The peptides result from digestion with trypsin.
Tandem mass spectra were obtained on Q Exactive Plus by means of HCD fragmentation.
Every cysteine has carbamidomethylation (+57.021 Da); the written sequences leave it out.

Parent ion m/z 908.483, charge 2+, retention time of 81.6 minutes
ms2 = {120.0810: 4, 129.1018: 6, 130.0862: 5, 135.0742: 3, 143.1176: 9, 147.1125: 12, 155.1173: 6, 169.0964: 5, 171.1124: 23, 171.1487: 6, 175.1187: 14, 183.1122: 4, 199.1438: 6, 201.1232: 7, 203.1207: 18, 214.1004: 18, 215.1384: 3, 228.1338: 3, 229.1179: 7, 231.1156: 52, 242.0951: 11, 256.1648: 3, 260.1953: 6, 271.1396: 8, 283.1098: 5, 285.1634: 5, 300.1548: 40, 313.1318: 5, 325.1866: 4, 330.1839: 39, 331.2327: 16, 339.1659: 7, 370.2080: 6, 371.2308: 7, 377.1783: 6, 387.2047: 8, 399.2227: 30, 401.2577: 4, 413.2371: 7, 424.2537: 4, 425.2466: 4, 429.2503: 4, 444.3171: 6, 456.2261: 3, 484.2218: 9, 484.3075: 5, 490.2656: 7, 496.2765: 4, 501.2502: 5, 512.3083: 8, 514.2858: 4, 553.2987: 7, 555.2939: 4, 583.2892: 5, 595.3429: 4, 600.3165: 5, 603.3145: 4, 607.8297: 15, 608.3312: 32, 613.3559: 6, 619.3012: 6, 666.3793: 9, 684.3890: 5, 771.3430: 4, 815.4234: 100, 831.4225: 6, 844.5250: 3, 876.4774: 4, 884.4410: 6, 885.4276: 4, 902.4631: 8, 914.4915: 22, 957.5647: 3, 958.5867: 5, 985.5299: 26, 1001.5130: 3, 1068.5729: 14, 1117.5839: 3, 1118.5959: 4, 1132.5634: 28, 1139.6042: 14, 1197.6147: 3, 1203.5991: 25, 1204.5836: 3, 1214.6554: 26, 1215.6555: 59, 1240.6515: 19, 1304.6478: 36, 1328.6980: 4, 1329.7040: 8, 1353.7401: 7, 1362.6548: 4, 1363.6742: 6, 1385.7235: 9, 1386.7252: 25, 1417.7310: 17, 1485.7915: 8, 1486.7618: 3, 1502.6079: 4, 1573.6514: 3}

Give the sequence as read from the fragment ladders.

Given a precursor m/z of 908.483 and a charge of 2+, the neutral mass equals 1814.951 Da.

y series | from C-terminus | start H2O + H+ (19.018):
y1 175.1187: +156.1009 = R
y3 377.1783: +202.0596 = possibly A + M, or D + S
y4 490.2656: +113.0873 = L/I
y5 619.3012: +129.0356 = E
y7 815.4234: +196.1222 = possibly P + V
y8 914.4915: +99.0681 = V
y9 985.5299: +71.0384 = A
y10 1132.5634: +147.0335 = M(+15.99)
y11 1203.5991: +71.0357 = A
y12 1304.6478: +101.0487 = T
y13 1417.7310: +113.0832 = L/I
Intact peptide (MH+) less the final y ion: 398.23 = an unresolved gap

The b series goes from the N-terminus, and its starting value is a proton (1.007):
b2 171.1124: +170.1051 = possibly A + V, or G + L/I
b3 300.1548: +129.0424 = E
b4 399.2227: +99.0679 = V
b5 512.3083: +113.0856 = L/I
b6 613.3559: +101.0476 = T
b7 684.3890: +71.0331 = A
b8 831.4225: +147.0335 = M(+15.99)
b9 902.4631: +71.0406 = A

So far the sequence reads [170.1051 Da]EVLTAM(ox)AV[196.1222 Da]EL[202.0596 Da]R, with masses in place of the unread parts. Each L may be isoleucine.

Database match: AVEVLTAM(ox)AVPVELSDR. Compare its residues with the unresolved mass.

The gap of 170.1051 is AV, calculated 170.106.
The gap of 196.1222 is PV, calculated 196.121.
The gap of 202.0596 is SD, calculated 202.059.
The peptide's calculated mass is 1814.945 Da.

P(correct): 0.99
Matched peaks:
y7+: 815.4234
b3+: 300.1548
y12+: 1304.6478
b4+: 399.2227
y10+: 1132.5634
y9+: 985.5299
y11+: 1203.5991
b2+: 171.1124
y8+: 914.4915
y12-CH4SO+: 1240.6515
y13+: 1417.7310
y1+: 175.1187
y11-CH4SO+: 1139.6042
y10-CH4SO+: 1068.5729
a2+: 143.1176
b7-H2O+: 666.3793
b5+: 512.3083
b9+: 902.4631
a4+: 371.2308
y13-CH4SO+: 1353.7401
y4+: 490.2656
b8+: 831.4225
y3+: 377.1783
b6+: 613.3559
y5+: 619.3012
b7+: 684.3890
prec-CH4SO++: 876.4774
b6-H2O+: 595.3429
Probable co-eluting peptide: VMVVGNPCNTNALIALK (2+, m/z 907.49): y1+ 147.1125, b2+ 231.1156, y2+ 260.1953, b3+ 330.1839, y3+ 331.2327, b4+ 429.2503, y4+ 444.3171, b6+ 600.3165, y9+ 957.5647, y11+ 1214.6554, y12+ 1328.6980, y13+ 1385.7235